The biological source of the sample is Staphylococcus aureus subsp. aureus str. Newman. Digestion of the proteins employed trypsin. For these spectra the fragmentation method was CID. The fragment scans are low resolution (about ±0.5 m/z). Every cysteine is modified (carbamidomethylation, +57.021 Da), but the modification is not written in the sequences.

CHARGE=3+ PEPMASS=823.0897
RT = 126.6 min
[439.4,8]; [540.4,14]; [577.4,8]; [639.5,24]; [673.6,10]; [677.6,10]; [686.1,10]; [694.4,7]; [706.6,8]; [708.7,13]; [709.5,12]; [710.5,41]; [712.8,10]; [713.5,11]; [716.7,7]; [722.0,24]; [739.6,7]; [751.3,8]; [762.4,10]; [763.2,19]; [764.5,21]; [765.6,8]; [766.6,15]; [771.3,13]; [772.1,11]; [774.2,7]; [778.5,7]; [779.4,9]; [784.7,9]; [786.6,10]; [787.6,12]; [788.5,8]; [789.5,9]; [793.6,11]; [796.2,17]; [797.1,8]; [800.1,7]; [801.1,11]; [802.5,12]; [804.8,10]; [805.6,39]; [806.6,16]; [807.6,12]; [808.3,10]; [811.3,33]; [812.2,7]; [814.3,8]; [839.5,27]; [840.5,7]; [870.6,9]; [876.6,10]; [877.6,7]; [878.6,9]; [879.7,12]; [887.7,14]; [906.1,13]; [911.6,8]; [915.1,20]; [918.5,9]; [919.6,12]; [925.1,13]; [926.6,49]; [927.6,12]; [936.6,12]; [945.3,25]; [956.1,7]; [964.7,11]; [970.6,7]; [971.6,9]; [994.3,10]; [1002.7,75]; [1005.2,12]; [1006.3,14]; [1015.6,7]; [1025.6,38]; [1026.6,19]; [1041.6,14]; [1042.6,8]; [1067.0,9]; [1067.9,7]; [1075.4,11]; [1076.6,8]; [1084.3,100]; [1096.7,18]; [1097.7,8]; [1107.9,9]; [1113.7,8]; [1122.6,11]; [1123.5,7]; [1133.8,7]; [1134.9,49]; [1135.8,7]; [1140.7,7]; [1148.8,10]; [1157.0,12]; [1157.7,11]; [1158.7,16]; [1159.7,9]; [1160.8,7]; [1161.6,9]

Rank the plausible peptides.
* AGATYDDIEDAK[Label:13C(6)15N(2)]IAVSEAVTNAVK[Label:13C(6)15N(2)] - almost certain, 99%

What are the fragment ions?
439.4 [y4], 540.4 [y5], 639.5 [y6], 673.6 [y13(2+)], 694.4 [b7], 710.5 [y7], 722.0 [b14(2+)], 766.6 [y15(2+)], 839.5 [y8], 840.5 [y8+i], 879.7 [b17(2+)], 887.7 [y17(2+)], 915.1 [b18(2+)], 926.6 [y9], 927.6 [y9+i], 945.3 [y18(2+)], 964.7 [b19(2+)], 1002.7 [y19(2+)], 1025.6 [y10], 1026.6 [y10+i], 1084.3 [y20(2+)], 1096.7 [y11], 1097.7 [y11+i], 1107.9 [b22(2+)], 1122.6 [b11], 1123.5 [b11+i], 1134.9 [y21(2+)]

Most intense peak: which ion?
mz=1084.3; ion=y20(2+); description=the last 20 residues (YDDIEDAKIAVSEAVTNAVK), charge 2+

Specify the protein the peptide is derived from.
Serine-protein kinase RsbW (rsbW, A6QIR1), residues 33 to 56.

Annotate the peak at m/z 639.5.
Assignment for m/z 639.5: y6, i.e. the last 6 residues (VTNAVK), charge 1+.